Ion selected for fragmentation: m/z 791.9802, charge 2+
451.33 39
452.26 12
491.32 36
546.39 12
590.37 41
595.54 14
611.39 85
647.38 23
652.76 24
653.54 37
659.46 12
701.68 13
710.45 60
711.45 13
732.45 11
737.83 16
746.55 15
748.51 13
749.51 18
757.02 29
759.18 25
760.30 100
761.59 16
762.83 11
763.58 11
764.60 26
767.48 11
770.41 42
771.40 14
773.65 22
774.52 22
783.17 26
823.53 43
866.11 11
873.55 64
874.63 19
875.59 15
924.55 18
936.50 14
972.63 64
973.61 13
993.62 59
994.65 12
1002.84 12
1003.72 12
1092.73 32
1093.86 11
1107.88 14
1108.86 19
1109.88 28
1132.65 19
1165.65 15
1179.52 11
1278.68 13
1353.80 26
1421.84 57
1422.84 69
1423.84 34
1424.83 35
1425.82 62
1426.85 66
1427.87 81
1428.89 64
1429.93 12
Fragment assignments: 451.33 is y(1) +K(+304.21); 611.39 is y(2) +C(+57.02); 710.45 is y(3) +V; 823.53 is y(4) +L; 936.50 is y(5) +L; 993.62 is y(6) +G; 1092.73 is y(7) +V; 491.32 is b(2) +(+304.21)-GE; 590.37 is b(3) +V; 647.38 is b(4) +G; 873.55 is b(6) +LL; 972.63 is b(7) +V; 1132.65 is b(8) +C(+57.02); 732.45 is a(5); 783.17 is prec-H2O^2+; 452.26 is y(1) isotope; 711.45 is y(3) isotope; 874.63 is b(6) isotope; 973.61 is b(7) isotope; 994.65 is y(6) isotope; 1093.86 is y(7) isotope
Proposed peptides:
  (+304.21)-GEVGLLVC(+57.02)K(+304.21) (99%)
Chemical formula: C58[13C]14H125N13[15N]4O19S; Explained intensity: 37%; Bonds covered: 7 of 8

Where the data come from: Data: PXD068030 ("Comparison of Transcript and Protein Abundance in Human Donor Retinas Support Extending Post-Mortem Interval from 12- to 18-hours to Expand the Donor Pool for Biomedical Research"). The sample comes from Homo sapiens. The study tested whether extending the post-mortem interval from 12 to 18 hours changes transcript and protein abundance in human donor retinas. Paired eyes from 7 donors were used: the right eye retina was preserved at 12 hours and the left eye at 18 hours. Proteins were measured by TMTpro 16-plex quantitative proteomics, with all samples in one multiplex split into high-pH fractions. Proteins were proteolysed with trypsin. Instrument = Orbitrap Eclipse; fragmentation = CID. Low-resolution MS/MS; allow 0.5 m/z on fragment masses.